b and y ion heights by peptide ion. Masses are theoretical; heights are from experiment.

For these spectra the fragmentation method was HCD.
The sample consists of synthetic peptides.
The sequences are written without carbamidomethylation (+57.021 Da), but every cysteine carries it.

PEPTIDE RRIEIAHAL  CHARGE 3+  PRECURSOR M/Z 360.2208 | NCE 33
BEGIN PEAKS
132.102;25 y1+
157.108;2 b2++
203.139;12 y2+
278.172;43 b4++
313.210;1 b2+
334.714;23 b5++
340.198;3 y3+
370.232;100 b6++
411.235;1 y4+
426.294;1 b3+
438.762;40 b7++
474.280;2 b8++
555.336;5 b4+
668.420;7 b5+
739.457;22 b6+
END PEAKS

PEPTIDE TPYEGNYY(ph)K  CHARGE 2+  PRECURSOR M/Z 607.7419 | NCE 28
BEGIN PEAKS
147.113;3 y1+
199.108;14 b2+
362.171;9 b3+
390.142;10 y2+
491.214;9 b4+
508.692;12 y7++
553.206;7 y3+
557.218;100 y8++
662.278;2 b6+
667.249;5 y4+
724.270;45 y5+
825.341;3 b7+
853.313;31 y6+
1016.376;53 y7+
1068.371;2 b8+
1113.429;8 y8+
END PEAKS

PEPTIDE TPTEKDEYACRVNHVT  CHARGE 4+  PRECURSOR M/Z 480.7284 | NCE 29
BEGIN PEAKS
110.071;100 Imm-H
120.066;49 y1+
199.108;31 b2+
219.134;20 y2+
300.155;3 b3+
336.664;6 b6++
356.193;5 y3+
401.185;15 b7++
443.222;5 y7++
470.236;5 y4+
478.740;15 y8++
497.905;9 y12+++
522.240;9 b13+++
540.919;9 y13+++
560.272;18 y9++
567.927;33 b14+++
574.602;65 y14+++
600.949;14 b15+++
606.953;76 y15+++
624.793;12 y10++
682.307;12 y11++
746.354;14 y12++
782.857;60 b13++
801.362;45 b7+
810.875;7 y13++
851.386;10 b14++
861.399;9 y14++
END PEAKS

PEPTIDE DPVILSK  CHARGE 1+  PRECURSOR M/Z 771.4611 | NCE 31
BEGIN PEAKS
147.113;5 y1+
213.087;8 b2+
234.145;17 y2+
312.155;100 b3+
347.229;40 y3+
425.239;72 b4+
460.313;29 y4+
538.324;29 b5+
559.381;5 y5+
625.356;9 b6+
656.434;61 y6+
END PEAKS

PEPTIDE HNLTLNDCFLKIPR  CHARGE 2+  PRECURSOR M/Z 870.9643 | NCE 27
BEGIN PEAKS
175.119;16 y1+
252.109;100 b2+
272.172;69 y2+
365.193;46 b3+
385.256;34 y3+
466.241;16 b4+
513.351;13 y4+
579.325;18 b5+
745.413;16 y12++
802.435;54 y13++
808.395;25 b7+
933.534;33 y7+
1048.561;15 y8+
1162.604;48 y9+
1275.688;48 y10+
1356.673;13 b11+
1376.735;56 y11+
1489.820;66 y12+
1603.862;21 y13+
END PEAKS